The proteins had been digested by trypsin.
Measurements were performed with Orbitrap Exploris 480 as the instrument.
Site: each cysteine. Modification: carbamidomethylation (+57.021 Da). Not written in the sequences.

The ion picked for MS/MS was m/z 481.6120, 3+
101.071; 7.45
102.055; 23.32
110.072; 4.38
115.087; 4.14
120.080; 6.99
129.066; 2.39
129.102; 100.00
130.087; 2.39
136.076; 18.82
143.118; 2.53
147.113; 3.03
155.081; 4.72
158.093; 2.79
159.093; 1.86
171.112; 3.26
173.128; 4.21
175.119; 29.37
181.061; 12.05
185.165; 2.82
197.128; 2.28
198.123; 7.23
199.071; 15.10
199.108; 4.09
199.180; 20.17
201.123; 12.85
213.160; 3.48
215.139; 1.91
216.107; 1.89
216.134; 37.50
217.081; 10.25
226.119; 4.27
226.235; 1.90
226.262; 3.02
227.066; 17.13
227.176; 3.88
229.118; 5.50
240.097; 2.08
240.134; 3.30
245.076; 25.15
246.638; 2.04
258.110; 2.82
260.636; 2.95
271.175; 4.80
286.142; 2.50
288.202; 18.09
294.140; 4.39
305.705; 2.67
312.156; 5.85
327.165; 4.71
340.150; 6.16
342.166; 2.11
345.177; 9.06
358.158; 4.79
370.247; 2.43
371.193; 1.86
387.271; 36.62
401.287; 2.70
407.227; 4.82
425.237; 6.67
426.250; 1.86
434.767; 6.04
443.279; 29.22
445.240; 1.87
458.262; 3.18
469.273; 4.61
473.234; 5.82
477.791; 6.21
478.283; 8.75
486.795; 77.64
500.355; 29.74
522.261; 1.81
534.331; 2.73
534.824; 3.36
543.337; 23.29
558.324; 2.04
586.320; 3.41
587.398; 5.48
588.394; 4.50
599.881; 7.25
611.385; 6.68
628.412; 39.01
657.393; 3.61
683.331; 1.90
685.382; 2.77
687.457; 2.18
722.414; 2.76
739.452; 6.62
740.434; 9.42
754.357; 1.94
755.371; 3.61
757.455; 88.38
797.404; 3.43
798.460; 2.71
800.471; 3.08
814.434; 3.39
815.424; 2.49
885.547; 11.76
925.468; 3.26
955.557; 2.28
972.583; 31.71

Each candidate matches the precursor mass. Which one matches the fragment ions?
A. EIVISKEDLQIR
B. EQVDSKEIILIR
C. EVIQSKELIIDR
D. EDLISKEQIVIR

Option D, EDLISKEQIVIR.

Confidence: secure
Ion assignments:
175.119  y(1)
288.202  y(2)
387.271  y(3)
500.355  y(4)
628.412  y(5)
757.455  y(6)
885.547  y(7)
443.279  y(7)++
972.583  y(8)
486.795  y(8)++
543.337  y(9)++
599.881  y(10)++
657.393  y(11)++
245.076  b(2)
358.158  b(3)
158.093  y(1)-NH3
271.175  y(2)-NH3
370.247  y(3)-NH3
611.385  y(5)-NH3
739.452  y(6)-H2O
740.434  y(6)-NH3
434.767  y(7)-NH3++
955.557  y(8)-NH3
477.791  y(8)-H2O++
478.283  y(8)-NH3++
534.331  y(9)-H2O++
534.824  y(9)-NH3++
227.066  b(2)-H2O
340.150  b(3)-H2O
797.404  b(7)-H2O
925.468  b(8)-H2O
102.055  a(1)
217.081  a(2)
173.128  internal IS-CO
185.165  internal IV-CO
198.123  internal SK-H2O
199.180  internal LI-CO
201.123  internal IS
213.160  internal IV
216.134  internal SK
227.176  internal LI
229.118  internal DL
240.097  internal EQ-H2O
258.110  internal EQ
327.165  internal SKE-H2O
345.177  internal SKE
371.193  internal EQI
458.262  internal ISKE
473.234  internal SKEQ
101.071  immonium Q